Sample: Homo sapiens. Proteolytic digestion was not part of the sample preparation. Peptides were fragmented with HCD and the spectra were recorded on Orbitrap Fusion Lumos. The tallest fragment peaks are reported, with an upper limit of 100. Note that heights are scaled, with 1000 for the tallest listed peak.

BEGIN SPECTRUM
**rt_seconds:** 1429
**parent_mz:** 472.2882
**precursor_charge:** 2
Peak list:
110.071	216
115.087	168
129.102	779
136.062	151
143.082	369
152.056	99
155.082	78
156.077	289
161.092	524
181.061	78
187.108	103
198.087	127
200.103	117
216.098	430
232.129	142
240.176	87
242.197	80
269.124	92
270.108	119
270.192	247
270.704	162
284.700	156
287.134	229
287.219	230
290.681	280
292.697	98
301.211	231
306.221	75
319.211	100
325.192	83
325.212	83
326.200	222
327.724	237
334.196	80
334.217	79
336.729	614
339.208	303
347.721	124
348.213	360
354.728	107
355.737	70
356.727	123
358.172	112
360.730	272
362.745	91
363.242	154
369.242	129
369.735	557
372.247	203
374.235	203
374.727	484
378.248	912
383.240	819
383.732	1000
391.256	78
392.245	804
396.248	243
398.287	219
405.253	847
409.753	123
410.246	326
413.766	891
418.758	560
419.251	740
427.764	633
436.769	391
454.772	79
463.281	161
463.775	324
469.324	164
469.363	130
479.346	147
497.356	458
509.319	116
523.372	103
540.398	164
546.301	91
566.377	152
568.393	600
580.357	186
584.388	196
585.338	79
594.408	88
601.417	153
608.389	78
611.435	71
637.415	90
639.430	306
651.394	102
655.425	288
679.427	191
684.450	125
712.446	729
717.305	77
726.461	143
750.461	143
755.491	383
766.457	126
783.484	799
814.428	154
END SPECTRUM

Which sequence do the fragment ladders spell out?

Precursor m/z 472.2882, charge 2+, neutral mass 942.562 Da.

The b ladder begins at 1.007 (a proton) and is read from the N-terminus:
b2 270.192: +269.185 = a mass that would fit L/I + R
b3 398.287: +128.095 = K
b4 497.356: +99.069 = V
b5 584.388: +87.032 = S
b6 712.446: +128.058 = Q
b7 783.484: +71.038 = A
Delta (MH+ - H2O - last b): 142.07 = maybe A + A

These steps get as far as [269.185]KVSQA[142.07], leaving the gaps open.

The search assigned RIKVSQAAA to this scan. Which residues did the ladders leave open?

269.185 = RI (calculated 269.185)
142.07 = AA (calculated 142.074)
Whole peptide: calculated 942.561 Da, measured 942.562.

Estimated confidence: very strong, 99%
Ion assignments:
mz,ion
383.73,b7-NH3²⁺
383.24,b7-H2O²⁺
392.25,b7²⁺
783.48,b7
419.25,b8-NH3²⁺
712.45,b6
427.76,b8²⁺
418.76,b8-H2O²⁺
161.09,y2
497.36,b4
755.49,a7
143.08,y2-H2O
348.21,b6-NH3²⁺
463.78,precursor-NH3²⁺
270.19,b2
287.13,int SQA
398.29,b3
584.39,b5
463.28,precursor-H2O²⁺
566.38,b5-H2O
479.35,b4-H2O
232.13,y3
469.36,a4
766.46,b7-NH3
684.45,a6
347.72,b6-H2O²⁺
356.73,b6²⁺
358.17,int SQAA
292.70,b5²⁺
269.12,int SQA-H2O
240.18,b4-H2O²⁺
242.20,a2